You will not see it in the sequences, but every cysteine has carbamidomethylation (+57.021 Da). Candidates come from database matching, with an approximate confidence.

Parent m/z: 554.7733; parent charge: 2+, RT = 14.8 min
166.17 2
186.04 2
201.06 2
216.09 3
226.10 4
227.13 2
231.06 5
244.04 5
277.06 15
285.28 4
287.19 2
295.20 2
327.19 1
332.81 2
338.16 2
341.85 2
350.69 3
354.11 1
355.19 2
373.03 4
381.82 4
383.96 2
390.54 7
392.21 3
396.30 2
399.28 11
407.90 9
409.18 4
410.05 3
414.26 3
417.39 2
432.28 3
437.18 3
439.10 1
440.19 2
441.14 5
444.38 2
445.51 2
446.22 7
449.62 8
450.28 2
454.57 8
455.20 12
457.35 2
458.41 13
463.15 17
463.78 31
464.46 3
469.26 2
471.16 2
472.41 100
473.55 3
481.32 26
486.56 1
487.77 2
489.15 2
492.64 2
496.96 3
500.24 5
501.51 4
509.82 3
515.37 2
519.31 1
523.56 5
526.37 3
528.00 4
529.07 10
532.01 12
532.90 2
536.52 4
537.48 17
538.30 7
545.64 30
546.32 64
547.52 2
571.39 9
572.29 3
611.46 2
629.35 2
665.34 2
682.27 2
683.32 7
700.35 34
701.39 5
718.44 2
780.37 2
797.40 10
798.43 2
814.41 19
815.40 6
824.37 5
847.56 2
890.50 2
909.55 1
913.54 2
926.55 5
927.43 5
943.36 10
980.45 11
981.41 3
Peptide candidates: {"KRTNAENEF": "99%"}
PTMs: none; Elemental formula: C46H73N15O17; Error: +1.0 ppm; Matched intensity: 40%; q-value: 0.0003; Source protein: Keratin, type II cytoskeletal 1 (KRT1, P04264); Precursor neutral mass: 1107.532 Da; Order not shown by the fragments: T3-N4
Identified fragments: {"y3": 409.18, "y7": 824.37, "y8": 980.45, "b2": 285.28, "b4": 500.24, "b5": 571.39, "b6": 700.35, "b7": 814.41, "b7(2+)": 407.90, "b8": 943.36, "b8(2+)": 472.41, "y3-NH3": 392.21, "b6-H2O": 682.27, "b6-NH3": 683.32, "b7-NH3": 797.40, "precursor-H2O(2+)": 545.64, "b5 isotope": 572.29, "b6 isotope": 701.39, "b7-NH3 isotope": 798.43, "b7 isotope": 815.40, "y8 isotope": 981.41}

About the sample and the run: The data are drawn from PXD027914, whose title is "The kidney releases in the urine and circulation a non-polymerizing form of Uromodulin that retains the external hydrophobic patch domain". Taxon: Homo sapiens. Sample conditions: method: Orbitrap Fusion Lumos, chymotrypsin digest, CID. Digestion of the proteins employed chymotrypsin. The fragments were produced by CID. Fragment m/z values are accurate only to about 0.5.